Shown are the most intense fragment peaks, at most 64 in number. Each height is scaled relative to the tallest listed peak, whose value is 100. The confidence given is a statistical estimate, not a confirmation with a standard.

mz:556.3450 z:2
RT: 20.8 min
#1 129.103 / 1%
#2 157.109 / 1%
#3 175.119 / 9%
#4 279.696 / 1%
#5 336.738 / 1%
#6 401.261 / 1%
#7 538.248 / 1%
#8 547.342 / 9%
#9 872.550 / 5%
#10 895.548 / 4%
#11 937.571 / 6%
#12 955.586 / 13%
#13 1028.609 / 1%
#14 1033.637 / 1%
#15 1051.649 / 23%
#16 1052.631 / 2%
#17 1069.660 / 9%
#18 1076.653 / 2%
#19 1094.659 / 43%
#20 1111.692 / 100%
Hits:
- AAVAAVAARRR: tentative, 60%
Measured neutral mass: 1110.675 Da
Identified fragments:
m/z 157.109: y1-H2O
m/z 175.119: y1
m/z 547.342: precursor-H2O²⁺
m/z 937.571: b10

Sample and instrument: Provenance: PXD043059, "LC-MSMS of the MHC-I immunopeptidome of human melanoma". Taxon: Homo sapiens. The sample: extract: MHC class I immunoprecipitated peptides. The peptides were not produced by a protease digestion step. Instrument of acquisition: orbitrap.